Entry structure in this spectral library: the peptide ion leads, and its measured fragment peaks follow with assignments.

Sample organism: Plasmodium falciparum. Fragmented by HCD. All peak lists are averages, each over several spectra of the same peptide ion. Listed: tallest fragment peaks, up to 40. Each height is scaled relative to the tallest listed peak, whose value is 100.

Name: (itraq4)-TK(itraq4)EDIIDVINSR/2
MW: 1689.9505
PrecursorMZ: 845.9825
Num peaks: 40
110.072 14
136.076 43
145.109 22 intact tag
173.056 40
175.120 24 y1
228.135 22 int IN
291.216 76
293.114 31
299.173 35
336.120 28
359.169 13 y3-NH3
362.254 21
370.210 17
465.164 23
477.296 44
522.285 14
548.334 26
552.316 49 b7++
588.349 100 y5
601.849 13 b8++
619.368 16
647.400 13 b3
682.316 21
703.376 13 y6
723.411 12 y11++
762.427 55 b4
803.494 55
811.360 19
816.460 17 y7
829.473 12
835.979 23
836.981 40 precursor-H2O++
875.512 15 b5
929.545 40 y8
940.402 25
1044.573 19 y9
1053.486 12
1103.624 40 b7
1173.615 14 y10
1546.860 36
Match probability: 0.99

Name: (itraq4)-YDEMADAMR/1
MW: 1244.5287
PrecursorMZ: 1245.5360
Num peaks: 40
104.053 6 imm(M)
127.087 8
145.109 21 intact tag
145.113 10
158.092 14
174.069 5
175.090 13 int MA-CO
175.119 70 y1
187.071 3 int AD
203.085 6 int MA
258.108 4 int ADA
289.133 17
306.159 10 y2
308.171 10 b1
318.112 10 int MAD
342.159 7
351.214 3
360.170 8
377.196 100 y3
387.180 3
389.148 5 int MADA
423.198 47 b2
429.143 4
475.197 6 y4-NH3
492.222 8 y4
524.246 25 a3
552.242 85 b3
563.260 3 y5
655.287 13 a4
683.282 38 b4
694.300 18 y6
754.319 18 b5
805.331 5 y7-H2O
823.343 33 y7
851.334 4 b6-H2O
869.346 55 b6
921.340 3 y8-NH3
938.371 3 y8
940.382 12 b7
1071.426 3 b8
Match probability: 0.99

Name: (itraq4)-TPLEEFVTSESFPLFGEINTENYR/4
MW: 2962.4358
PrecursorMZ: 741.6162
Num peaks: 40
102.055 17 imm(E)
136.076 19 imm(Y)
167.056 15
171.077 10
175.119 13 y1
183.150 40 int PL-CO
211.145 34 int PL
217.082 11 int SE
239.095 11
246.157 11 b1
281.052 13
286.104 13
291.216 22
299.062 56
334.140 10 int FGE
338.183 13 y2
358.214 11 int FPL
359.030 32
388.269 13
415.038 17
452.225 17 y3
456.295 17 b3
469.230 13 int PLEE
531.286 12
544.278 13 int PLFGE
581.269 17 y4
585.338 28 b4
682.317 25 y5
714.381 100 b5
726.860 10 y12++
727.362 10 y12++ 13C
779.333 13 y6-NH3
796.359 55 y6
833.454 11 a6
861.449 76 b6
909.445 24 y7
960.518 27 b7
1095.508 40 y9
1242.577 26 y10
1452.713 17 y12
Match probability: 0.99

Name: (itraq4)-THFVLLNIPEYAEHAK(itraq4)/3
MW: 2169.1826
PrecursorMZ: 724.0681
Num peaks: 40
110.072 42 imm(H)
129.102 13
136.076 27 imm(Y)
145.109 26 intact tag
175.120 14
199.108 16 int PE-CO
200.140 12 int LN-CO
227.103 31 int PE
228.135 17 int LN
250.160 12 y3++
258.194 13
265.646 11 b3++
291.215 74 y1
301.183 15
315.181 29 b4++
341.219 13 int LLN
362.253 69 y2
371.723 45 b5++
383.217 22 b2
388.269 21
390.167 14 int PEY
404.301 12
428.265 14 b6++
431.732 16 y6++
485.286 30 b7++
499.312 66 y3
502.290 15 a3
530.286 58 b3
544.779 60 y8++
610.343 12 y4-H2O
628.355 28 y4
629.354 100 b4
699.393 28 y5
727.306 13 int PEYAEH
742.439 70 b5
798.343 11
855.523 23 b6
862.456 25 y6
969.566 35 b7
1088.552 73 y8
Match probability: 0.99